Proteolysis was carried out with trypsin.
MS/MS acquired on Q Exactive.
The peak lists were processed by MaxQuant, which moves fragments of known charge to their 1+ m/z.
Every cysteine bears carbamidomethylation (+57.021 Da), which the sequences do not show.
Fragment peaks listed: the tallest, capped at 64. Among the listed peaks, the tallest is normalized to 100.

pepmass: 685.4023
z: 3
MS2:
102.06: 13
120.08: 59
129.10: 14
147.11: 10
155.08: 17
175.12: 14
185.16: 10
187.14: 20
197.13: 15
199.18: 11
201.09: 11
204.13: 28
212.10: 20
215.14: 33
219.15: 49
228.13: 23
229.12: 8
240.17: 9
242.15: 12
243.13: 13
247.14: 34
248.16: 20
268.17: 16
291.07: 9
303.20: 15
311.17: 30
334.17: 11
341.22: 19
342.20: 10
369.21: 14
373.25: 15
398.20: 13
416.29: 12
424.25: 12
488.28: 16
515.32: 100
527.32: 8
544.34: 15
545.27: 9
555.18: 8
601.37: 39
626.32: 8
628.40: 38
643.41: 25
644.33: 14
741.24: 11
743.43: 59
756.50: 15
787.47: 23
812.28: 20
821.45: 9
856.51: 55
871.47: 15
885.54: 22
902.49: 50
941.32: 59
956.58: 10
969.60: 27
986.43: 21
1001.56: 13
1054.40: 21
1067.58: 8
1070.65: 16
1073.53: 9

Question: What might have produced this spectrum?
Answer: VFSPNVLNLTLIDLPGITK
Estimated probability: 0.99

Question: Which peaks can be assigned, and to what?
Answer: 120.08 imm F; 129.10 y1-H2O; 147.11 y1; 219.15 a2; 247.14 b2; 248.16 y2; 268.17 int(LPG); 311.17 int(PNV); 334.17 b3; 341.22 int(LNL); 369.21 int(PGIT); 398.20 int(SPNV); 424.25 int(PNVL); 515.32 y5; 545.27 b5; 626.32 b6-H2O; 628.40 y6; 743.43 y7; 856.51 y8; 871.47 b8; 969.60 y9; 1067.58 b10-H2O; 1070.65 y10

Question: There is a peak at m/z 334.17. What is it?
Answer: m/z 334.17 is assigned as b3, that is, the first 3 residues (VFS), charge 1+.

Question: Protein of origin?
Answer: Dynamin-2 isoform X1 (dnm3b, A0AC58H7K5), residues 124 to 142 (other genes whose proteins hold it: 1).